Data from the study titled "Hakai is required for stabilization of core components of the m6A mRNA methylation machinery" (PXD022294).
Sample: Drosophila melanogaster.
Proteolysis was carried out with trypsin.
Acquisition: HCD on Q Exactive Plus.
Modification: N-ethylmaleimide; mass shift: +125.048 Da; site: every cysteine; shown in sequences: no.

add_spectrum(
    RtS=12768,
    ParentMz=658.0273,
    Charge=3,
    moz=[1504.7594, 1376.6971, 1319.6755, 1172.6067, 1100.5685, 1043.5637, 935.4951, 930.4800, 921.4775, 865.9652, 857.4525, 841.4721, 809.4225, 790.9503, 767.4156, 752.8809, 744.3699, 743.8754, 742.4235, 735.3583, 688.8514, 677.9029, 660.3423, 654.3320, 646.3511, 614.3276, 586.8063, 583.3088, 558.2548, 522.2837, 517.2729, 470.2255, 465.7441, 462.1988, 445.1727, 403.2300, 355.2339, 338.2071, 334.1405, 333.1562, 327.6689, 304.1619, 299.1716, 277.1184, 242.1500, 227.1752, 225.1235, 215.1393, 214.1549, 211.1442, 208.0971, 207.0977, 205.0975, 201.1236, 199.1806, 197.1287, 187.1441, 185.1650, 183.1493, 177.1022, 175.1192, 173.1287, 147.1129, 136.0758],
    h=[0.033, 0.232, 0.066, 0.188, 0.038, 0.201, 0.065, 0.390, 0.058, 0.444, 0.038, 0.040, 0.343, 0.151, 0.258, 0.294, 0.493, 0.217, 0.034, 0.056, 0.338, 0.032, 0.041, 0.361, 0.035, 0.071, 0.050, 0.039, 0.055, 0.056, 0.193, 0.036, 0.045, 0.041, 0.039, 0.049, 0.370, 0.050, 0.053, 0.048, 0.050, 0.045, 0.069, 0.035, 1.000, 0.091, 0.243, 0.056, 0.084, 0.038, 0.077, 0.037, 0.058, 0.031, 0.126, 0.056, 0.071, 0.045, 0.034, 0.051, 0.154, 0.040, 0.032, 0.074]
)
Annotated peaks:
175.1192,y1 +R
304.1619,y2 +E
403.2300,y3 +V
517.2729,y4 +N
654.3320,y5 +H
327.6689,y5++
767.4156,y6 +L
930.4800,y7 +Y
465.7441,y7++
1043.5637,y8 +L
522.2837,y8++
1172.6067,y9 +E
586.8063,y9++
1319.6755,y10 +F
660.3423,y10++
1376.6971,y11 +G
688.8514,y11++
1504.7594,y12 +Q
752.8809,y12++
809.4225,y13++ +L
865.9652,y14++ +L
242.1500,b2 +LQ
355.2339,b3 +L
743.8754,y12-H2O++
744.3699,y12-NH3++
857.4525,y14-NH3++
921.4775,y15-NH3++
225.1235,b2-NH3
338.2071,b3-NH3
214.1549,a2
177.1022,int(GF-CO)
199.1806,int(LL-CO)
205.0975,int(GF)
227.1752,int(LL)
277.1184,int(FE)
299.1716,int(LQG)
333.1562,int(QGF)
334.1405,int(GFE)
462.1988,int(QGFE)
136.0758,imm(Y)
What it could be:
1. LQLLQGFELYLHNVER (confidence 99%)
Modified residues: none; Matched intensity: 85%; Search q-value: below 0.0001; Protein: Midasin (Dmel\CG13185, A8DYB0); Protein positions: 3919-3934; Neutral mass: 1971.060 Da